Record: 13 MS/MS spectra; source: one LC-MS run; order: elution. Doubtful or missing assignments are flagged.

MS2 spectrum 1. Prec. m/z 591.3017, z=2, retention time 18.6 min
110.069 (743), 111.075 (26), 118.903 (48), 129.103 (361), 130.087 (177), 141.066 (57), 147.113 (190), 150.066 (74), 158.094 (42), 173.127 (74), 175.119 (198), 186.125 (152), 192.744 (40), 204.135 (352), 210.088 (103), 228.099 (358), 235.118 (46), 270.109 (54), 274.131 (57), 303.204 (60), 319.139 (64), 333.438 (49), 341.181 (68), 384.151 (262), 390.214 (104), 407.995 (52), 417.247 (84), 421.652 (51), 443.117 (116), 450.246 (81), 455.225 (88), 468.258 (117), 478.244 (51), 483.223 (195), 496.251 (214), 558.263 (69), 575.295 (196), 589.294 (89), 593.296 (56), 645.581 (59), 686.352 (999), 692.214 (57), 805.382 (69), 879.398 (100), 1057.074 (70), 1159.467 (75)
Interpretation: GTSIHPGN(+0.98)NVGK, 0.85; or GTSIHPGNN(+0.98)VGK, 0.10
Mods: deamidation on N8 | Share of listed intensity explained: 63% | Bond coverage: 6 of 11 | Order taken from the database: G1-H5, G7-N8
Fragment annotation (best match): y1-H2O (129.10), y1-NH3 (130.09), b2-H2O (141.07), y1 (147.11), y2-H2O (186.13), y2 (204.14), b3-H2O (228.10), HP internal (235.12), PGN(+0.98) internal (270.11), y3 (303.20), b4-H2O (341.18), PGN(+0.98)N internal (384.15), y4 (417.25), a5 (468.26), b5-H2O (478.24), PGN(+0.98)NV internal (483.22), b5 (496.25), b6-H2O (575.30), y6 (589.29), y7 (686.35), b9 (879.40)

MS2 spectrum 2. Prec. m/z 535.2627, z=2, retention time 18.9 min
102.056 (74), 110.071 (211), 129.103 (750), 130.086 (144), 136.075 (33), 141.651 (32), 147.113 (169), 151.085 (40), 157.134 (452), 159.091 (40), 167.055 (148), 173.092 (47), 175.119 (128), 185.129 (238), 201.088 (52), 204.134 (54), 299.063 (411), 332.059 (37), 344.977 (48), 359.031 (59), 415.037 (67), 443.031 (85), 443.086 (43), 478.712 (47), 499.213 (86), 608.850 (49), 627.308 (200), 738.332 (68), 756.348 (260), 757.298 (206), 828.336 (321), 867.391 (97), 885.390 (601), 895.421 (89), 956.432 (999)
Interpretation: LAEESSVQGK plus a sodium ion in place of a proton (+21.982 Da), site not determined, 0.90
Fragment annotation: Imm-E (102.06), y1-H2O (129.10), y1-NH3 (130.09), y1 (147.11), a2 (157.13), AE-CO internal (173.09), b2 (185.13), AE internal (201.09), y2 (204.13), y9^2 (478.71), b7 (738.33), y7 (756.35), y8-H2O (867.39), y8 (885.39), y9 (956.43)

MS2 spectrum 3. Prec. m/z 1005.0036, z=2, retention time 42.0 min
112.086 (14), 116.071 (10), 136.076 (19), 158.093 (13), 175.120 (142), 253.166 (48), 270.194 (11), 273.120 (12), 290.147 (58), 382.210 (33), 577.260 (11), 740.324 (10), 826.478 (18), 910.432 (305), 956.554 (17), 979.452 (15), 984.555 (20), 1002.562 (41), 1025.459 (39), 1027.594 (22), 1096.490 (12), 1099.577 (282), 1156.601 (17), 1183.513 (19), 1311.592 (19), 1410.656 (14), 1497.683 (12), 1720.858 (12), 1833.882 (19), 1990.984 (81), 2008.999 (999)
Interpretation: IRELSVQSAN(+0.98)GIYSAEDR, 0.99
Mods: deamidation on N10 | Share of listed intensity explained: 91% | Bond coverage: 13 of 17 | Order taken from the database: I1-R2, E3-L4, S14-E16
Fragment annotation: Imm-R-NH3 (112.09), Imm-Y (136.08), y1-NH3 (158.09), y1 (175.12), b2-NH3 (253.17), b2 (270.19), y2-NH3 (273.12), y2 (290.15), b3-NH3 (382.21), y5 (577.26), y6 (740.32), b7 (826.48), y8 (910.43), a9 (956.55), b9 (984.56), y9 (1025.46), y10 (1096.49), b10 (1099.58), b11 (1156.60), y12 (1311.59), y13 (1410.66), y14 (1497.68), prec (2009.00)

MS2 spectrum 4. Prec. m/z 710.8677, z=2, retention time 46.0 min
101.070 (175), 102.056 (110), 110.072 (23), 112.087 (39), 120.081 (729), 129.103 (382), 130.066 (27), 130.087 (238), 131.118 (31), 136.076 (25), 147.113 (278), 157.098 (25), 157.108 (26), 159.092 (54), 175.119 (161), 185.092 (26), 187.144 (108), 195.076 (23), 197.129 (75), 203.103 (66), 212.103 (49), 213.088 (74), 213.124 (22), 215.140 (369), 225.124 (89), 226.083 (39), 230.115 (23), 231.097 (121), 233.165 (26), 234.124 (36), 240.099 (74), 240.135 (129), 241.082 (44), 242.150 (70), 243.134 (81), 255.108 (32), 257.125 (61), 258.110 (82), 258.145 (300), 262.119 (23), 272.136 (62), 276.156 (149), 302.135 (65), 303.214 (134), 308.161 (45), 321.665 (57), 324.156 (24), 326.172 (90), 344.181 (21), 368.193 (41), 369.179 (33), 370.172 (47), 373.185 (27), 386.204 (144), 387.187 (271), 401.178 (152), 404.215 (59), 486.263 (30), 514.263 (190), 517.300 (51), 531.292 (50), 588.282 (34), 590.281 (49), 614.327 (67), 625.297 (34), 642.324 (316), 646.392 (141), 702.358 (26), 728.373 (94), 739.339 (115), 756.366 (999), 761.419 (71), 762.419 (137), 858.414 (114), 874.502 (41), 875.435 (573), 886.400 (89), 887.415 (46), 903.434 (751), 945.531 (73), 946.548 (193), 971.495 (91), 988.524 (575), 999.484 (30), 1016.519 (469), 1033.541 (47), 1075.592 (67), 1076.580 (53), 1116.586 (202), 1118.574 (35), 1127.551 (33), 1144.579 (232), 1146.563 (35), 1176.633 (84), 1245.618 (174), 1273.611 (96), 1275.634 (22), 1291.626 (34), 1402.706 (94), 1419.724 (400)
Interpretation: RDELQNFLQEK via the M+1 peak, 0.99
Mods: none | Share of listed intensity explained: 75% | Bond coverage: 9 of 10 | Order taken from the database: R1-D2
Fragment annotation: Imm-Q (101.07), Imm-E (102.06), Imm-R-NH3 (112.09), Imm-F (120.08), y1-H2O (129.10), y1-NH3 (130.09), y1 (147.11), EL-CO internal (215.14), EL-H2O internal (225.12), QE-CO internal (230.12), NF-CO internal (234.12), QE-H2O internal (240.10), LQ internal (242.15), EL internal (243.13), b2-NH3 (255.11), QE internal (258.11), y2-H2O (258.15), NF internal (262.12), b2 (272.14), y2 (276.16), b5^2 (321.67), b6-NH3^2 (370.17), a3 (373.19), y3-H2O (386.20), y3-NH3 (387.19), b3 (401.18), y3 (404.22), b4 (514.26), y4 (517.30), a5 (614.33), b5-NH3 (625.30), b5 (642.32), a6 (728.37), b6-NH3 (739.34), b6 (756.37), a7 (875.44), b7-NH3 (886.40), b7 (903.43), a8 (988.52), b8-NH3 (999.48), b8 (1016.52), a9 (1116.59), b9-NH3 (1127.55), b9 (1144.58), y10-H2O (1245.62), b10 (1273.61), prec (1419.72)

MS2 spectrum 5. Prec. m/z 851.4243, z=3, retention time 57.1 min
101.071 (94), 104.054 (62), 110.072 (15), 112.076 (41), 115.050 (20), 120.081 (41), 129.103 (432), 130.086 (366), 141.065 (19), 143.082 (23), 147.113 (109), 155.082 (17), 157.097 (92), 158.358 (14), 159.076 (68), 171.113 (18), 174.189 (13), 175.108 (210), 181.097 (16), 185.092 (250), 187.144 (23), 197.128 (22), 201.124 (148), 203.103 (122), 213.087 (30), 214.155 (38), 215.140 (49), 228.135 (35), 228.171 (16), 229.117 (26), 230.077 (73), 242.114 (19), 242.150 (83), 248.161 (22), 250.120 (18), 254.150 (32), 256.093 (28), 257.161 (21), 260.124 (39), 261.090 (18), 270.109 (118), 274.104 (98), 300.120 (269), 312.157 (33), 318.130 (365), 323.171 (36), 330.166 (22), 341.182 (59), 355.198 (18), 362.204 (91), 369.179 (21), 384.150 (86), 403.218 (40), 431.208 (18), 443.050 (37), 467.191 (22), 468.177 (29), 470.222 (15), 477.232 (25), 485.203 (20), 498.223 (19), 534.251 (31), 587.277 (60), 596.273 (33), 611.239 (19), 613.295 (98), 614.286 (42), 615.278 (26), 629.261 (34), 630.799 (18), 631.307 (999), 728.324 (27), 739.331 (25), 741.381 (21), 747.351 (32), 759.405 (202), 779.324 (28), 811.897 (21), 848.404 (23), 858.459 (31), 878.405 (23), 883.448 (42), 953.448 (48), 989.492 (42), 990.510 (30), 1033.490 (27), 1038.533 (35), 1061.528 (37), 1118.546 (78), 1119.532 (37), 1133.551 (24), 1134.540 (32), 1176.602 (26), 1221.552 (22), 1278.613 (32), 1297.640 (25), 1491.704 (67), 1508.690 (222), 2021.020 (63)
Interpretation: TTDITGTIQLPDGVEMVKPGDNTK + a sodium ion in place of a proton (+21.982 Da) (site open), 0.90
Fragment annotation: Imm-Q (101.07), Imm-M (104.05), y1-H2O (129.10), y1-NH3 (130.09), TG-H2O internal (141.07), y1 (147.11), PG internal (155.08), GV internal (157.10), TG internal (159.08), a2 (175.11), b2-H2O (185.09), IT-CO internal (187.14), IT-H2O internal (197.13), DI-CO internal (201.12), b2 (203.10), IQ-CO internal (214.16), IT internal (215.14), VK internal (228.17), DI internal (229.12), DN internal (230.08), TGT-H2O internal (242.11), IQ internal (242.15), y2 (248.16), TGT internal (260.12), EM internal (261.09), PGD internal (270.11), b3-H2O (300.12), TDI-H2O internal (312.16), b3 (318.13), TDI internal (330.17), y3 (362.20), PGDN internal (384.15), a4 (403.22), b4 (431.21), y4 (477.23), PGDNT internal (485.20), y5 (534.25), y6-H2O (613.30), y6-NH3 (614.29), y6 (631.31), y7-H2O (741.38), y7 (759.41), y8 (858.46), y9 (989.49), b20^2 (1038.53), y20^2 (1061.53), y10 (1118.55), b12 (1278.61), y14-NH3 (1491.70), y14 (1508.69), y19 (2021.02)

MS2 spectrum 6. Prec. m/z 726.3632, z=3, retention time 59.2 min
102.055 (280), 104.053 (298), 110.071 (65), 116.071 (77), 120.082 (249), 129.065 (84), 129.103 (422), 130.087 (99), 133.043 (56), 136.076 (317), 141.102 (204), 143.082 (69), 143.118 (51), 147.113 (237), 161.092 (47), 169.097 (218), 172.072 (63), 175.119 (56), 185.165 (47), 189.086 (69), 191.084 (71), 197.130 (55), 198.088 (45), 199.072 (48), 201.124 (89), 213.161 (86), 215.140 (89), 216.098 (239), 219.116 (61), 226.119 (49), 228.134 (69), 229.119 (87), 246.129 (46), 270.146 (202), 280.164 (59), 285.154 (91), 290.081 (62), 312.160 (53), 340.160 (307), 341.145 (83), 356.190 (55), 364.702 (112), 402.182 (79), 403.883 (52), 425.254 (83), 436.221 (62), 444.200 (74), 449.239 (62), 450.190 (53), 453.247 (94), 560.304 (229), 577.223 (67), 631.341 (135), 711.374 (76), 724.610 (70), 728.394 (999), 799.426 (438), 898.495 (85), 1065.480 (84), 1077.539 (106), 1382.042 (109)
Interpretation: STVEC(+57.02)LQSMELVAPAGNLEK via the M+1 peak, 0.90
Mods: carbamidomethylation on C5 | Share of listed intensity explained: 56% | Bond coverage: 8 of 19 | Order taken from the database: S1-T2, V3-C5, L6-L11, G16-E19
Fragment annotation: Imm-E (102.06), Imm-M (104.05), y1-H2O (129.10), y1-NH3 (130.09), Imm-C(cam) (133.04), y1 (147.11), a2 (161.09), b2 (189.09), PAG internal (226.12), b3-H2O (270.15), GNL internal (285.15), PAGN internal (340.16), y7-NH3^2 (356.19), y7^2 (364.70), C(+57.02)LQ internal (402.18), PAGNL internal (453.25), y5 (560.30), b5 (577.22), y6 (631.34), y7-NH3 (711.37), y7 (728.39), y8 (799.43), y9 (898.50)

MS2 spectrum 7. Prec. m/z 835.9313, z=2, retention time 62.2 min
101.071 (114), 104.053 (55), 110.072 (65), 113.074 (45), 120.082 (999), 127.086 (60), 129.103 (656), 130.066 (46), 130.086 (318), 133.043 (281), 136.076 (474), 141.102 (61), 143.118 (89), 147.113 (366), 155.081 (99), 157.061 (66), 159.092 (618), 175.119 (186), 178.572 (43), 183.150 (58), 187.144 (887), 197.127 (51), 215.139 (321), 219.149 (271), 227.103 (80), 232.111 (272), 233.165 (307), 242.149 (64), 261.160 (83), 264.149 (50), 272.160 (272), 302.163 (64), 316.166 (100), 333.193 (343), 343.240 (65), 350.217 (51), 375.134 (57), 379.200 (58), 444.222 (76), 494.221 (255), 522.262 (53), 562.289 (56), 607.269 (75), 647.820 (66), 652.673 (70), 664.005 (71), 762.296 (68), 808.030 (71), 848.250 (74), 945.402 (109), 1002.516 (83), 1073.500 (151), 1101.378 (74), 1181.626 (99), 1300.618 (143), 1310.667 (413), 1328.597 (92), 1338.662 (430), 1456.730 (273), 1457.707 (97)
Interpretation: TLGVNIAIQNYEWK plus a sodium ion in place of a proton (+21.982 Da), site not determined, 0.40
Fragment annotation: Imm-Q (101.07), y1-H2O (129.10), y1-NH3 (130.09), Imm-Y (136.08), y1 (147.11), Imm-W (159.09), a2 (187.14), b2-H2O (197.13), b2 (215.14), IQ internal (242.15), b3 (272.16), y2-NH3 (316.17), y2 (333.19), y8 (1073.50), y10 (1300.62), a12 (1310.67), b12 (1338.66), y12 (1456.73)

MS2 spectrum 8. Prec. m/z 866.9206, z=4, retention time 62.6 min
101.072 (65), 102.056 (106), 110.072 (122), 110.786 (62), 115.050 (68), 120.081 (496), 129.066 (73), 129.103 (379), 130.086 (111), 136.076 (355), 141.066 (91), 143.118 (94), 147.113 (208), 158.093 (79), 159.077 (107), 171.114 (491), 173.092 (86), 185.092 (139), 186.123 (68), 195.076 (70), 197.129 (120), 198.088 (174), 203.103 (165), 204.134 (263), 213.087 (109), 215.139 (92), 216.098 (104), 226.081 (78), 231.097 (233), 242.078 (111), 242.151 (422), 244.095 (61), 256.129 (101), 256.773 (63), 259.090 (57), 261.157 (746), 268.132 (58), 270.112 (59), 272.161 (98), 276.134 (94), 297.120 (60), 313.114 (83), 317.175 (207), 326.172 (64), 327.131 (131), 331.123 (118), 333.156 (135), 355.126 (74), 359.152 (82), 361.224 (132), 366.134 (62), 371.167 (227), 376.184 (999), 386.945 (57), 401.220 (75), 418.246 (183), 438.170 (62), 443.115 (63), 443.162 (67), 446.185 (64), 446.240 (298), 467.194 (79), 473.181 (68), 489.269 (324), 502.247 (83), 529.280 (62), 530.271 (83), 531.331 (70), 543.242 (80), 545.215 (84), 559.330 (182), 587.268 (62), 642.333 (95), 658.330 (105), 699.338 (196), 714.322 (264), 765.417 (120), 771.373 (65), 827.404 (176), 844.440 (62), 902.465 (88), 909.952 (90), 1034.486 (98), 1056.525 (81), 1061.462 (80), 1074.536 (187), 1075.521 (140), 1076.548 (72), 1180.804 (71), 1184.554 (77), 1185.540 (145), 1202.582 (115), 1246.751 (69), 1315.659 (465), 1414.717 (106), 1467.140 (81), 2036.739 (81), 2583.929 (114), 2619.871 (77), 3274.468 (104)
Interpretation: IGAFGLTEENAGSDAGGTETTAVLQGDHYILN(+0.98)GGK, 0.90
Mods: deamidation on N32 | Share of listed intensity explained: 65% | Bond coverage: 14 of 34 | Order taken from the database: I1-G2, F4-G5, T7-E19, T20-V23, G26-H28, Y29-I30
Fragment annotation: Imm-Q (101.07), Imm-E (102.06), Imm-H (110.07), GG internal (115.05), Imm-F (120.08), GA internal (129.07), y1-H2O (129.10), y1-NH3 (130.09), Imm-Y (136.08), GT-H2O internal (141.07), a2 (143.12), y1 (147.11), GT internal (159.08), b2 (171.11), TA internal (173.09), TT-H2O internal (185.09), y2-H2O (186.12), LT-H2O internal (197.13), AGS-H2O internal (198.09), TT internal (203.10), y2 (204.13), TE-H2O internal (213.09), LT internal (215.14), AGS internal (216.10), EN-H2O internal (226.08), TE internal (231.10), b3 (242.15), EN internal (244.10), y3 (261.16), GLT internal (272.16), GAF internal (276.13), AGSD internal (331.12), GAFG internal (333.16), y4 (376.18), a5 (418.25), b5 (446.24), GDHY internal (473.18), y5 (489.27), a6 (531.33), b6 (559.33), y12^2 (658.33), y7 (765.42), y16^2 (844.44), y10-H2O (1056.53), y10 (1074.54), y11 (1202.58), y12 (1315.66)

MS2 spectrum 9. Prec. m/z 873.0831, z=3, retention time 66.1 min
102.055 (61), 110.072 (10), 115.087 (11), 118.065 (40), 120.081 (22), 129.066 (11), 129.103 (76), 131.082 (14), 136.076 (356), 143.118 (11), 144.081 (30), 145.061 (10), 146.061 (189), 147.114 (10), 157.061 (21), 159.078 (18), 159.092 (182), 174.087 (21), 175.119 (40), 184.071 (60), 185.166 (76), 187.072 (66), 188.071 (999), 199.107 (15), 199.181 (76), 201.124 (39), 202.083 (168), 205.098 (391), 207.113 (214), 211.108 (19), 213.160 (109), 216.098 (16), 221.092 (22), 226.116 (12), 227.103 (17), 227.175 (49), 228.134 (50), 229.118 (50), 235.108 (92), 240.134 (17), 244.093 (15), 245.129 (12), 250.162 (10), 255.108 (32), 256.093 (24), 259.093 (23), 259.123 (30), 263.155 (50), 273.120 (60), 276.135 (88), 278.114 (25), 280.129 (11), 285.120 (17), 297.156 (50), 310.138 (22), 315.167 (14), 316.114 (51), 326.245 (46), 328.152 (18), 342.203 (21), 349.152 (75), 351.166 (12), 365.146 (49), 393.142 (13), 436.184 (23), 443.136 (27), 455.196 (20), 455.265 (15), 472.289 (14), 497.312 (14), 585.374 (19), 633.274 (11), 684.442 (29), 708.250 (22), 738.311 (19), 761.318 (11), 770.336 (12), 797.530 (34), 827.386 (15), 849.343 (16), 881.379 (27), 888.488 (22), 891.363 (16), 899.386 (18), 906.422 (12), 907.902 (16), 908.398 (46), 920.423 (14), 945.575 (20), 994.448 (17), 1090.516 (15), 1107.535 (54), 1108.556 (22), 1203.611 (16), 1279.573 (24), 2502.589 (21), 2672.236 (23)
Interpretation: AYNSTNSQKLN(+0.98)GGYGEEVLINSAW via the M+1 peak, 0.85
Mods: deamidation on N11 | Share of listed intensity explained: 41% | Bond coverage: 10 of 23 | Order taken from the database: A1-Y2, T5-S7, Q8-K9, N11-G12, G13-E17, V18-S22
Fragment annotation: Imm-E (102.06), Imm-Y (136.08), Imm-W (159.09), y1 (205.10), a2 (207.11), b2 (235.11), NSA-H2O internal (255.11), NSA internal (273.12), y2 (276.14), GGY internal (278.11), INS-H2O internal (297.16), INS internal (315.17), GEE internal (316.11), VLI internal (326.25), EVL internal (342.20), b3 (349.15), YNS internal (365.15), N(+0.98)GGY internal (393.14), b4 (436.18), b6-H2O (633.27), b7 (738.31), b15-NH3^2 (770.34), b8-NH3 (849.34), b17-NH3^2 (899.39), b17^2 (907.90), b17^2 13C (908.40), b9 (994.45), b10-NH3 (1090.52), b10 (1107.54), b12 (1279.57)

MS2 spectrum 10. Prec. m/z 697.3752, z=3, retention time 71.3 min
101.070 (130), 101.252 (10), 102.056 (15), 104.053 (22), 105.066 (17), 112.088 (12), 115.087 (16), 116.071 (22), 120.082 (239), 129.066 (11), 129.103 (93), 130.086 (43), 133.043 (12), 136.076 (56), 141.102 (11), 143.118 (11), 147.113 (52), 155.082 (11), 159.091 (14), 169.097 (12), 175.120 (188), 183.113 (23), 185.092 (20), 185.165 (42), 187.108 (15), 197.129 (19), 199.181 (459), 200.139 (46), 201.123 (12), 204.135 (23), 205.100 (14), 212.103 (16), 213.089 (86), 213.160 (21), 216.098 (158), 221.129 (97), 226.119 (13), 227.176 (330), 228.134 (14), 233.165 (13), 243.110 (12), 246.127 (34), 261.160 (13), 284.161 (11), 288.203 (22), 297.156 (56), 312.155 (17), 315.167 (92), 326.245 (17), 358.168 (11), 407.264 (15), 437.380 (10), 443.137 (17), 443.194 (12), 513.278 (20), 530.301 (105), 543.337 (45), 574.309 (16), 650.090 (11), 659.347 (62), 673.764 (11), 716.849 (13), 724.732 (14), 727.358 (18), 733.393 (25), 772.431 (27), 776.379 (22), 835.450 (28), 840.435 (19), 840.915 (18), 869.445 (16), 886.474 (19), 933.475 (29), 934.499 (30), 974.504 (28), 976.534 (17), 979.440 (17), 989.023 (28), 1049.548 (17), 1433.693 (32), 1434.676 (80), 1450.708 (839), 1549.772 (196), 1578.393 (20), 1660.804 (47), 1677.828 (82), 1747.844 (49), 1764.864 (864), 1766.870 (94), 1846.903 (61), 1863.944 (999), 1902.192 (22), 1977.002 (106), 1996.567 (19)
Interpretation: no peptide assigned

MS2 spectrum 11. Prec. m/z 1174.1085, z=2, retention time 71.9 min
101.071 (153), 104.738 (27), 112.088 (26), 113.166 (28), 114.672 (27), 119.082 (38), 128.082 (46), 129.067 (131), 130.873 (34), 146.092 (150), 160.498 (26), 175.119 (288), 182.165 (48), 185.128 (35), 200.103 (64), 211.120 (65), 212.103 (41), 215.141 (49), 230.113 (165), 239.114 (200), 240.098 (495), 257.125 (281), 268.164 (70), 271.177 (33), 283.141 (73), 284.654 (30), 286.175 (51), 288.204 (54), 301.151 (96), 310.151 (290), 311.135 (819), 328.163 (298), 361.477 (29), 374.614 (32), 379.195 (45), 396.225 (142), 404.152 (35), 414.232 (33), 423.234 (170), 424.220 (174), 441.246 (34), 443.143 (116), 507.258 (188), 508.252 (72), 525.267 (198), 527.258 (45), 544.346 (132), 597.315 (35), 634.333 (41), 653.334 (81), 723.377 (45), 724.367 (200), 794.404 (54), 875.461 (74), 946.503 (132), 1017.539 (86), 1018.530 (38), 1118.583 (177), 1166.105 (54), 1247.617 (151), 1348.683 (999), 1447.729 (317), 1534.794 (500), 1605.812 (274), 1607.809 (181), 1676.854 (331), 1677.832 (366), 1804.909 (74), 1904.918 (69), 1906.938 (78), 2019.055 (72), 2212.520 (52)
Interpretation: QQALTQAASVTETASTVEEIIR via the M+1 peak, 0.90
Mods: none | Share of listed intensity explained: 69% | Bond coverage: 12 of 21 | Order taken from the database: S9-V10, T11-T13, S15-I20
Fragment annotation: a1 (101.07), Imm-R-NH3 (112.09), y1 (175.12), AL internal (185.13), QA internal (200.10), TQ-H2O internal (212.10), TQ internal (230.11), b2-H2O (239.11), b2-NH3 (240.10), b2 (257.13), ALT-H2O internal (268.16), y2-NH3 (271.18), TQA-H2O internal (283.14), ALT internal (286.18), y2 (288.20), TQA internal (301.15), b3-H2O (310.15), b3-NH3 (311.14), b3 (328.16), QALT internal (414.23), b4-H2O (423.23), b4-NH3 (424.22), b4 (441.25), b5-NH3 (525.27), b6-NH3 (653.33), b7-H2O (723.38), b7-NH3 (724.37), b8-H2O (794.40), y8 (946.50), y9 (1017.54), y12 (1348.68), y14 (1534.79), y15 (1605.81), y16 (1676.85), y17 (1804.91), y19 (2019.06)

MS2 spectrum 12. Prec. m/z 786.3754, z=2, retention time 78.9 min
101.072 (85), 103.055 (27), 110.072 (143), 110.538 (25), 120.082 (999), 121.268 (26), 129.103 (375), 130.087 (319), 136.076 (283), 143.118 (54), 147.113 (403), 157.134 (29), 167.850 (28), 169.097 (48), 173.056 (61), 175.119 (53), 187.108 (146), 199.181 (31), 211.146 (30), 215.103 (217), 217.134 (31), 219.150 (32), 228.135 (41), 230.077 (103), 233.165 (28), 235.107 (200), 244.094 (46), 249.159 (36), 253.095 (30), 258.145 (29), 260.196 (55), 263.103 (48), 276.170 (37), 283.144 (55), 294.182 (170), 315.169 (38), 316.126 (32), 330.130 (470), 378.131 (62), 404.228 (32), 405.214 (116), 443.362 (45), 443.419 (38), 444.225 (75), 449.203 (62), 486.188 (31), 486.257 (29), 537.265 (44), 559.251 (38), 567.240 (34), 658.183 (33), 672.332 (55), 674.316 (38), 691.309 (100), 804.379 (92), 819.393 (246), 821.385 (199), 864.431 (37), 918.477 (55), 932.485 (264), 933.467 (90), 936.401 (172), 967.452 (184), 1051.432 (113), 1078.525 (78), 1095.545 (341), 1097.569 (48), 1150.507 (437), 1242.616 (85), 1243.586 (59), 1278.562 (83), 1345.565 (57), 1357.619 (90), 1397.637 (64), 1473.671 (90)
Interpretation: VDDFYIFIDQFK plus a sodium ion in place of a proton (+21.982 Da), site not determined, 0.90
Fragment annotation: Imm-Q (101.07), Imm-F (120.08), y1-H2O (129.10), y1-NH3 (130.09), Imm-Y (136.08), y1 (147.11), a2 (187.11), b2 (215.10), DF-CO internal (235.11), DF internal (263.10), y2-H2O (276.17), y2 (294.18), b3 (330.13), DDF internal (378.13), y3-H2O (404.23), y3-NH3 (405.21), y4 (559.25), y5 (672.33), y6 (819.39), y7 (932.49), y8-NH3 (1078.53), y8 (1095.55), b9 (1150.51), y9 (1242.62), b10 (1278.56)

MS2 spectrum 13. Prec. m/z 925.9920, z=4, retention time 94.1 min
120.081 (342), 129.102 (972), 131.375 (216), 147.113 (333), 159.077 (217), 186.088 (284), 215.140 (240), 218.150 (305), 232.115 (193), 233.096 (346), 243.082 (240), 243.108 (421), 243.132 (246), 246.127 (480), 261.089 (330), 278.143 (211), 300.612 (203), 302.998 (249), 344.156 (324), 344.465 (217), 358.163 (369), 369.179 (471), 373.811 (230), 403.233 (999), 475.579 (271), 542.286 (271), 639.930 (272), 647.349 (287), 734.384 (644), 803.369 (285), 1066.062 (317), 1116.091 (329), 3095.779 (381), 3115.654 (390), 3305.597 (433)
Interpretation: EMLEDIAILTGGQVVAEELGIKLENADISMLGQAK via the M+2 peak, 0.55
Fragment annotation: y1-H2O (129.10), y1 (147.11), y2 (218.15), a2 (233.10), b2-H2O (243.08), GGQ internal (243.11), b2 (261.09), TGGQ internal (344.16), LED internal (358.16), y4 (403.23), y6 (647.35), y7 (734.38)

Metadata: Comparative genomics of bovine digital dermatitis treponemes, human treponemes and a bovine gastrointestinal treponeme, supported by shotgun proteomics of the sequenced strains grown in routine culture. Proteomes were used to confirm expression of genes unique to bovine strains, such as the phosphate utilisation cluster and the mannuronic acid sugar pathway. Experimental condition: material: cell pellet. Proteolysis was carried out with trypsin. Measurements were performed with Q Exactive as the instrument.